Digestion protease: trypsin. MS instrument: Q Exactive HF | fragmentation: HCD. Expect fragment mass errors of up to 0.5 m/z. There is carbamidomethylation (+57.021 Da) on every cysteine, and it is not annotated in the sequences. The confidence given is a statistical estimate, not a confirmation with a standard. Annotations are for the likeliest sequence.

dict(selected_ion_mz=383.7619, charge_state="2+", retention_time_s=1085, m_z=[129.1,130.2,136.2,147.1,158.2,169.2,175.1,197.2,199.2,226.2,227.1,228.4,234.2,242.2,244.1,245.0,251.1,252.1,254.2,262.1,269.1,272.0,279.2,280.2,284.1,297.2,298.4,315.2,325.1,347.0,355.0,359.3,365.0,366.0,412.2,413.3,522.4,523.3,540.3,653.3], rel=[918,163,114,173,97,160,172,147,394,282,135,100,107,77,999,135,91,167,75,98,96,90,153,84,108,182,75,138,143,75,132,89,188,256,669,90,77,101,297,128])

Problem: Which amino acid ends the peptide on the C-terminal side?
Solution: K (lysine).

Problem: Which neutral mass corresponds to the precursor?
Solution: From (m/z − 1.00728) × 2 we get 765.509 Da.

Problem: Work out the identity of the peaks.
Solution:
mz,ion
129.1,y1-H2O+
147.1,y1+
242.2,b2+
244.1,y2+
297.2,y3-H2O+
315.2,y3+
412.2,y4+
413.3,y4+ isotope
523.3,b5+

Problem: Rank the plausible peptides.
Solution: KIIPAPK (near certain)

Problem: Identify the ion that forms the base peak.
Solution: At m/z 244.1 the ion is y2+, which denotes the last 2 residues (PK), charge 1+.

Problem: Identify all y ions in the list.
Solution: y1, y2, y3 and y4.